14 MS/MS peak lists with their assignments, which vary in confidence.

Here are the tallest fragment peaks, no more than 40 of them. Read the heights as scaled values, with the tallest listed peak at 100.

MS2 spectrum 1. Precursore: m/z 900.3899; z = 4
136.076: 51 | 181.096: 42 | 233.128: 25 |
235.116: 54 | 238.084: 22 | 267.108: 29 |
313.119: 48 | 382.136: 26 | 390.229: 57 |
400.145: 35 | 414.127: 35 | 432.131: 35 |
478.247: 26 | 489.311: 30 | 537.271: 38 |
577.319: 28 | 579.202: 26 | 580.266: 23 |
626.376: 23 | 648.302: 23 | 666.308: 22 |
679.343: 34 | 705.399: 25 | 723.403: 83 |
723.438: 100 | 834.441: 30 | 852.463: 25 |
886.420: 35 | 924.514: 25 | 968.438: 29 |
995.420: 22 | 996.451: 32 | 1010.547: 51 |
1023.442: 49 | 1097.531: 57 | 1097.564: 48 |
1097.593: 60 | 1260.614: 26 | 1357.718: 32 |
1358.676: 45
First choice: no confident match
Observed mass: 3597.530 Da

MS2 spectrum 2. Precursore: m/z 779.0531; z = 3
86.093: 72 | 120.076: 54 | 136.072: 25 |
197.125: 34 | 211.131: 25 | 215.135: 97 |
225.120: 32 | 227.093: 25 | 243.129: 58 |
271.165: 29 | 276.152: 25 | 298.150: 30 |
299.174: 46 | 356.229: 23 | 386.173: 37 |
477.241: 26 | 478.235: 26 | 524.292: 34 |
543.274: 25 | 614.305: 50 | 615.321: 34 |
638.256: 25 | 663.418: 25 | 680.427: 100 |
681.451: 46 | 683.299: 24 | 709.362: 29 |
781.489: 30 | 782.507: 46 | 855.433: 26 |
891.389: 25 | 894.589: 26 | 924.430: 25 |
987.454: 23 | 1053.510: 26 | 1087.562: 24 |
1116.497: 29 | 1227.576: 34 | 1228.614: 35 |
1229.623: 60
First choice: no reliable match
Observed mass: 2334.137 Da

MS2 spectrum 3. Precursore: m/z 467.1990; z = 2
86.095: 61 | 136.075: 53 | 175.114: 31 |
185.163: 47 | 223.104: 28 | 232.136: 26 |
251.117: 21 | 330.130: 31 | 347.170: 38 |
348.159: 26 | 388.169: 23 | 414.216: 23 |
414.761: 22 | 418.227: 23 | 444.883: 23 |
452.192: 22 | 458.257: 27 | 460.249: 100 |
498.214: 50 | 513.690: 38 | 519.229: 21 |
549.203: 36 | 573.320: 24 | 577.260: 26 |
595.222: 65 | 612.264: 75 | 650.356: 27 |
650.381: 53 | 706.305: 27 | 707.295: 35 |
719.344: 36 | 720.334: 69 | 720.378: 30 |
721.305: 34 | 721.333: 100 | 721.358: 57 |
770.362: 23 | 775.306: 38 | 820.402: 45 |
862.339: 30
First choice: ASYNYC[+57.0215]R (prob. 65%) or another sequence or form (prob. 35%)
Observed mass: 932.383 Da
Ion assignments: immonium Y 136.075, y5^2 388.169, y3 498.214, y4-NH3 595.222, y4 612.264, y5 775.306, y6 862.339

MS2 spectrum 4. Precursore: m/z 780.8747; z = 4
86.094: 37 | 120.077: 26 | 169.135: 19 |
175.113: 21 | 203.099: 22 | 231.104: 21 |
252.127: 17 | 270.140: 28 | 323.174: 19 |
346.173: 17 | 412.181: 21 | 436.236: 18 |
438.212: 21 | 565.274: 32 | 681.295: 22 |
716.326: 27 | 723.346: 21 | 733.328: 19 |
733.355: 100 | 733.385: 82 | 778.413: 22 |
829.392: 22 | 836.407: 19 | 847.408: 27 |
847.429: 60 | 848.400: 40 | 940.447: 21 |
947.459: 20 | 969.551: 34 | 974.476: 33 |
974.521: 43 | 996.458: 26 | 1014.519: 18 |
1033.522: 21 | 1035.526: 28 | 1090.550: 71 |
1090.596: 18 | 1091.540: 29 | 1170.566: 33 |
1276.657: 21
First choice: unidentified
Observed mass: 3119.470 Da

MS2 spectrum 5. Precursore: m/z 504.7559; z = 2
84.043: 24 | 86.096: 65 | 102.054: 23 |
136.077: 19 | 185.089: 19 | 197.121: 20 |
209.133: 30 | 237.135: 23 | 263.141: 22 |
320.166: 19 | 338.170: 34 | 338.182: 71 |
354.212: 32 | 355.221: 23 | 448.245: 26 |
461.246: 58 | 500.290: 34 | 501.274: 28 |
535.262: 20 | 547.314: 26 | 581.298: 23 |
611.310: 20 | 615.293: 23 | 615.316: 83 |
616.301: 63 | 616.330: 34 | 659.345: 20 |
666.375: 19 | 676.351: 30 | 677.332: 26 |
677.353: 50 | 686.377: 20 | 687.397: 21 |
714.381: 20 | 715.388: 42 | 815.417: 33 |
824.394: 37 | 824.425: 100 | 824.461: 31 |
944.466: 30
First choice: no peptide assigned
Observed mass: 1007.497 Da

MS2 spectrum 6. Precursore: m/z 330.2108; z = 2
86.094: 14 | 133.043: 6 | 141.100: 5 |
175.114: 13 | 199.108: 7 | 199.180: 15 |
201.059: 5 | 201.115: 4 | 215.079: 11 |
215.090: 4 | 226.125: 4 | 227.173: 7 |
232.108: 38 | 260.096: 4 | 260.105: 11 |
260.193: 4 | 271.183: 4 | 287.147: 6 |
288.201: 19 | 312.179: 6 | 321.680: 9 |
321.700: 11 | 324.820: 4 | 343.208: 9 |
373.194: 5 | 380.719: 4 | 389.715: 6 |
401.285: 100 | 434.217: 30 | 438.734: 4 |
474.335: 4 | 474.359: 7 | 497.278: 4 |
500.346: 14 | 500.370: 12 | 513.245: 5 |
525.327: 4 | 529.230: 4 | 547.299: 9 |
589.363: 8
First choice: unassigned
Observed mass: 658.407 Da

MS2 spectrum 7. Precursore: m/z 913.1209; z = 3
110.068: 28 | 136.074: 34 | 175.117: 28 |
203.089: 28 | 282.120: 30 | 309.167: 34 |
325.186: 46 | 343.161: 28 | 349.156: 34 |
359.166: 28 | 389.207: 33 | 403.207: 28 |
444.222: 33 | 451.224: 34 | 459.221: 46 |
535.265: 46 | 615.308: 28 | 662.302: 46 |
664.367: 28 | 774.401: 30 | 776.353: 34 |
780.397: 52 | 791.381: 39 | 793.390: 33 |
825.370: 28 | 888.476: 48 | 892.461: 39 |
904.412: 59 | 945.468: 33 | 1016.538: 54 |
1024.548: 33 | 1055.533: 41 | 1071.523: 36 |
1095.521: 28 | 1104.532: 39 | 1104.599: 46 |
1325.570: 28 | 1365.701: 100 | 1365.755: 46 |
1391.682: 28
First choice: no peptide assigned
Observed mass: 2736.341 Da

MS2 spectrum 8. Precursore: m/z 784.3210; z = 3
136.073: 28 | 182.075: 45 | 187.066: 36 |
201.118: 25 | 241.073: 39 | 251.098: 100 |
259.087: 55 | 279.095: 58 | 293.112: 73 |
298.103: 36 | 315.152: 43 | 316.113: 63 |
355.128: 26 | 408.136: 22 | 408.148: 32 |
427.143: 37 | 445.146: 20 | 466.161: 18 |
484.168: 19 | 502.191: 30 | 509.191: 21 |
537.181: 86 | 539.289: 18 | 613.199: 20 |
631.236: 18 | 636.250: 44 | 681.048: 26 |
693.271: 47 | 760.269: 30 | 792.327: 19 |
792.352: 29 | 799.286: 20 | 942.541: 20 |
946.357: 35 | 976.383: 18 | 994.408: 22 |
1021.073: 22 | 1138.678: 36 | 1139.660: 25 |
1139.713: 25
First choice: unassigned
Observed mass: 2349.941 Da

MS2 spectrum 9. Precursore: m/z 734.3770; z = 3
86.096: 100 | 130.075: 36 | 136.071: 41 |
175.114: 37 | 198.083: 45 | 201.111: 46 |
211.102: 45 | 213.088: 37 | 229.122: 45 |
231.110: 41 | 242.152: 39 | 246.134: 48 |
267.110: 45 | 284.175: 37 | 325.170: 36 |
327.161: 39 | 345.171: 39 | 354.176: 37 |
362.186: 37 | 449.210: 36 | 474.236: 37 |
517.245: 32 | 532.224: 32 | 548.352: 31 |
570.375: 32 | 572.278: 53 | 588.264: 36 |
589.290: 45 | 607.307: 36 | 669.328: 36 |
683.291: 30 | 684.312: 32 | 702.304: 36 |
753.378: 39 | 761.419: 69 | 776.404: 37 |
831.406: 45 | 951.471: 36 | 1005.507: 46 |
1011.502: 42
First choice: no peptide assigned
Observed mass: 2200.109 Da

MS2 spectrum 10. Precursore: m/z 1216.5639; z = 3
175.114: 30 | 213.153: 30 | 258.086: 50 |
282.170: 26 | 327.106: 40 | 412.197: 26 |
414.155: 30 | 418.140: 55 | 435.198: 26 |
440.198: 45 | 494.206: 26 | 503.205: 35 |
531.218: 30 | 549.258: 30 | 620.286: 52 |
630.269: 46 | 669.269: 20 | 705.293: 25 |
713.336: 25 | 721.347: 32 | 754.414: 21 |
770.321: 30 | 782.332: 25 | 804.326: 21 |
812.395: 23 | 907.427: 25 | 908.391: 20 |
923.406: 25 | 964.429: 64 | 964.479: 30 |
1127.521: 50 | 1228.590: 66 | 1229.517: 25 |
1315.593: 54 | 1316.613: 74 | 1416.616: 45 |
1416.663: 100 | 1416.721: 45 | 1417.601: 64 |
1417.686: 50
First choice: none found
Observed mass: 3646.670 Da

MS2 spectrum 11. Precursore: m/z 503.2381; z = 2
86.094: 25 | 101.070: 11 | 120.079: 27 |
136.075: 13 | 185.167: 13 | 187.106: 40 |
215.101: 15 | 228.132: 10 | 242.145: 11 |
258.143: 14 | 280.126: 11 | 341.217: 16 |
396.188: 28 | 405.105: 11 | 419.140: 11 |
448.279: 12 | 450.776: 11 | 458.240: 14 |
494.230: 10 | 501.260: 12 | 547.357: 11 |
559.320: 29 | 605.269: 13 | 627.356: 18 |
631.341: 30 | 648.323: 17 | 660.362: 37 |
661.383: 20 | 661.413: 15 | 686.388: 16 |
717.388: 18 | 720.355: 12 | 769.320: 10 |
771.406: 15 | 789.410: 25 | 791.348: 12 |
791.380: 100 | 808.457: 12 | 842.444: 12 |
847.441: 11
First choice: none found
Observed mass: 1004.462 Da

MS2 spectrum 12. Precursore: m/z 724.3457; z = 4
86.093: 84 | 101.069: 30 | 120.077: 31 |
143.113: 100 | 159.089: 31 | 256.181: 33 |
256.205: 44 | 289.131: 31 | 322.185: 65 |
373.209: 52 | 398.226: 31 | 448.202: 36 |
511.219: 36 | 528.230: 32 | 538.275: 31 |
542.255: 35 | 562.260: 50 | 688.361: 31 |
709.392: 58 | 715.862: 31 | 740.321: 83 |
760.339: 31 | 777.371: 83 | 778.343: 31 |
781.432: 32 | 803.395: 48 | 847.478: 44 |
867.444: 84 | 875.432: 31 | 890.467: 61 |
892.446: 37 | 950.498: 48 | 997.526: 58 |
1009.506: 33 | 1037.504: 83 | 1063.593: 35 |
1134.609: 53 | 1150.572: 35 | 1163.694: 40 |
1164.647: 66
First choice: unidentified
Observed mass: 2893.354 Da

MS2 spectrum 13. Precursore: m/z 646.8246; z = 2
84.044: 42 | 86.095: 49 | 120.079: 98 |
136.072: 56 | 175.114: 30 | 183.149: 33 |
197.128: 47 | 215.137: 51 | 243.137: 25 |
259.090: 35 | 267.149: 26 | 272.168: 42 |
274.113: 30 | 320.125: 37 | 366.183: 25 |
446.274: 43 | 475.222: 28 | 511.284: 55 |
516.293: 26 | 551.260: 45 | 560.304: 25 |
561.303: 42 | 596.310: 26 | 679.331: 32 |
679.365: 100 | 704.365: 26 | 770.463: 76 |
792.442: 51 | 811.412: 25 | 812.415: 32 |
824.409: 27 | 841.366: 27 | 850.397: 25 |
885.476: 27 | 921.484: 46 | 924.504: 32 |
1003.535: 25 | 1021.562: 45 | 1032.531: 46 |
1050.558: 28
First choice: ELEEIYMLPR (prob. 90%)
Chemical formula: C58H93N13O18S; Bond coverage: 6 of 9; Observed mass: 1291.635 Da
Ion assignments: immonium E-H2O 84.044, immonium L/I 86.095, a2 215.137, b2 243.137, y2 272.168, y4 516.293, y5 679.365, y6 792.442, y7 921.484, y8-H2O 1032.531

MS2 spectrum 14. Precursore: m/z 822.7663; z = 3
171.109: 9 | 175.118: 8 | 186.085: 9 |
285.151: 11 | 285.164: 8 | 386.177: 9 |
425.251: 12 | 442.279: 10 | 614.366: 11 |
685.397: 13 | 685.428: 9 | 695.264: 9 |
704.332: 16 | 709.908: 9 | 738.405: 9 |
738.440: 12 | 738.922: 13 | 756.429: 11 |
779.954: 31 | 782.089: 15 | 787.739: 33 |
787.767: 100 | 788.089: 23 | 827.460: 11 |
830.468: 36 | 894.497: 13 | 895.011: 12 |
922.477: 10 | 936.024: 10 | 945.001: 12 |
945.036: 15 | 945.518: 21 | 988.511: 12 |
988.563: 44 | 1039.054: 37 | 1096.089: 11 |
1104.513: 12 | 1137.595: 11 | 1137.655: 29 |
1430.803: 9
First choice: unassigned
Observed mass: 2465.277 Da

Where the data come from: Organism(s): Homo sapiens. Digest: trypsin. The measurements were made on TripleTOF 5600.